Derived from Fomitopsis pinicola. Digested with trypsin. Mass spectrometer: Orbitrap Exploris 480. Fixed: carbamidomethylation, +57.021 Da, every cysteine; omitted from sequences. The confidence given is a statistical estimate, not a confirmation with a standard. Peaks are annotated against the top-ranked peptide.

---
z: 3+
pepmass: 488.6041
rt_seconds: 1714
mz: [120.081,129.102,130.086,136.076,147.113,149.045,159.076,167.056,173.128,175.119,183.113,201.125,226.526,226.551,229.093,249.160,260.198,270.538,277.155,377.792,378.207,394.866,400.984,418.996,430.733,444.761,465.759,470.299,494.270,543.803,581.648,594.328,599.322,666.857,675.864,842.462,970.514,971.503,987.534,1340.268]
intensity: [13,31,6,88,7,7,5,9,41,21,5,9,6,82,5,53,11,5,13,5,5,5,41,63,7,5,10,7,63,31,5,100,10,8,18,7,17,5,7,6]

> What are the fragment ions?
{"175.119": "y1", "465.759": "y8^2", "987.534": "y9", "494.270": "y9^2", "543.803": "y10^2", "594.328": "y11^2", "675.864": "y12^2", "277.155": "b2", "970.514": "y9-NH3", "666.857": "y12-H2O^2", "249.160": "a2", "159.076": "int(GT)", "173.128": "int(TV-CO)", "183.113": "int(TV-H2O)", "201.125": "int(TV)", "136.076": "Y immonium"}

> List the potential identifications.
LYTVGAGTQEIRR (confidence 99%)

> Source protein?
Acyl-CoA dehydrogenase NM domain-like protein (DAEQUDRAFT_726091, A0A165QQF9, Daedalea quercina), residues 399 to 411; number of other genes with the same peptide: 1.

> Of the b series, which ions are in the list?
b2.